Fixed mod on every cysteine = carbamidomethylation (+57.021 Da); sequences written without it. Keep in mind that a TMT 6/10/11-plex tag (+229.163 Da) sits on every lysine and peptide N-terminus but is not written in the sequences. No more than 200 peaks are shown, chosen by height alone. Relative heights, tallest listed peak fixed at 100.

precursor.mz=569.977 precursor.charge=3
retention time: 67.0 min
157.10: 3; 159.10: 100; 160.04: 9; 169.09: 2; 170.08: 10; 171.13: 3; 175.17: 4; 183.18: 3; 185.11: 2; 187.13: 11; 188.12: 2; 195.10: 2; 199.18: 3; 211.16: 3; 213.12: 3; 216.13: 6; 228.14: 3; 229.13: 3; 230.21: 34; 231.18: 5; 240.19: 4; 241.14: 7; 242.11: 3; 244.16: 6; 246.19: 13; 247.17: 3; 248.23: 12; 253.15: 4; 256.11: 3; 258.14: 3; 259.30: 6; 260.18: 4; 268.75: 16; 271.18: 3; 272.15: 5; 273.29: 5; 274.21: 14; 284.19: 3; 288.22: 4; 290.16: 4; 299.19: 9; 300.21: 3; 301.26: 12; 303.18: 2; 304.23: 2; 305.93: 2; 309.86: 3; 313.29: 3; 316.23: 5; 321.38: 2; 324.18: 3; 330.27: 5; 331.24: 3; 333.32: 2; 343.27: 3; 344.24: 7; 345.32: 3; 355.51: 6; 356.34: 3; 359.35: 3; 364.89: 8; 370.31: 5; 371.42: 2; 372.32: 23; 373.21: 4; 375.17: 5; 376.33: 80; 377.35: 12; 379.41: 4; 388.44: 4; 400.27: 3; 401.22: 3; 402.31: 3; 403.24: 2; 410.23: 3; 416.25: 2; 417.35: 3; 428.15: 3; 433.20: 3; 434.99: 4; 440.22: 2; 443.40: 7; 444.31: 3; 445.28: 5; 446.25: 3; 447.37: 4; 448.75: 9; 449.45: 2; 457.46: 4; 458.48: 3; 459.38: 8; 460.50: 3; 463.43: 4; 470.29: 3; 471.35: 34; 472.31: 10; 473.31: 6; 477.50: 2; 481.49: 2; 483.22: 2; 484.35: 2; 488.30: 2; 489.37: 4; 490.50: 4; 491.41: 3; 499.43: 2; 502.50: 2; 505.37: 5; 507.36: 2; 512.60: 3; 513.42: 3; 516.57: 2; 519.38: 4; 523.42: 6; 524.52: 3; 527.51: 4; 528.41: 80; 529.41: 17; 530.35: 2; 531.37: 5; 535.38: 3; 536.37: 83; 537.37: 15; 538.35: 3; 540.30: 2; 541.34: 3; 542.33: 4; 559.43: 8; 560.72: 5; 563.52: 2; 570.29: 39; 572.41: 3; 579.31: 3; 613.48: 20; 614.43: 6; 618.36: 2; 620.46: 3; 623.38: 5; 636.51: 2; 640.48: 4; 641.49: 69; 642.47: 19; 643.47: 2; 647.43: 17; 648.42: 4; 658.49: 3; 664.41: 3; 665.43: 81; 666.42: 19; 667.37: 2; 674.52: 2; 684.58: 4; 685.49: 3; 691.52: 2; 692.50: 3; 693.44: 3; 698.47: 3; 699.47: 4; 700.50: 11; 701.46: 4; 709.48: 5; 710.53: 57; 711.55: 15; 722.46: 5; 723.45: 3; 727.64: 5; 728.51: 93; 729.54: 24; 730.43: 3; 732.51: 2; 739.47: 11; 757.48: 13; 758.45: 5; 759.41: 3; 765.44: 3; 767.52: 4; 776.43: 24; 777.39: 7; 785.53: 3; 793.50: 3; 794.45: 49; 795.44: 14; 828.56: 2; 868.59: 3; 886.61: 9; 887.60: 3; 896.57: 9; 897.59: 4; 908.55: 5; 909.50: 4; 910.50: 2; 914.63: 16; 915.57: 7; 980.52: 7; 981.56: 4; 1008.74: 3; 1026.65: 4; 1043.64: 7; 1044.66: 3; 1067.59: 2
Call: AAVGLSWEECK [confident, 99%]
From protein: Fatty acid synthase (FASN, P49327); Measured neutral mass: 1706.909 Da; Order not fixed by the main ion series: none
Fragment ions:
159.10,imm. W
268.75,y2++
301.26,b1+
372.32,b2+
373.21,b2+ iso1
376.33,y1+
377.35,y1+ iso1
448.75,b7-H2O++
471.35,b3+
472.31,b3+ iso1
528.41,b4+
529.41,b4+ iso1
536.37,y2+
537.37,y2+ iso1
641.49,b5+
642.47,b5+ iso1
647.43,y3-H2O+
665.43,y3+
666.42,y3+ iso1
710.53,b6-H2O+
711.55,b6-H2O+ iso1
728.51,b6+
729.54,b6+ iso1
776.43,y4-H2O+
794.45,y4+
795.44,y4+ iso1
896.57,b7-H2O+
897.59,b7-H2O+ iso1
914.63,b7+
915.57,b7+ iso1
980.52,y5+
981.56,y5+ iso1
1043.64,b8+
1044.66,b8+ iso1
1067.59,y6+

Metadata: This one is from Homo sapiens. Proteins were digested with trypsin. Fragmentation was carried out by HCD, with Orbitrap Fusion as the instrument. Fragment tolerance: 0.5 m/z.